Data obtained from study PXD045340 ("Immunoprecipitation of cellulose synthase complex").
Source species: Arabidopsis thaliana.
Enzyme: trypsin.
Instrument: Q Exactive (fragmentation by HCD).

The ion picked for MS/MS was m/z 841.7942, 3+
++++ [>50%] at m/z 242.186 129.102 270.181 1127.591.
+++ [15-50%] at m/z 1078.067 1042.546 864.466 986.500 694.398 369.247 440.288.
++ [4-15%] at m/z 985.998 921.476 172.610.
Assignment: [Carbamidomethyl]-VIVAIENPQDIIVQSARPYGQR
Confidence: 35%
Other possibilities: none found
Labelled peaks: 242.19 [a2], 129.10 [a1], 270.18 [b2], 1127.59 [y20^2], 1078.07 [y19^2], 1042.55 [y18^2], 864.47 [y15^2], 694.40 [y12^2], 369.25 [b3], 440.29 [b4], 986.00 [y17^2], 921.48 [y16^2]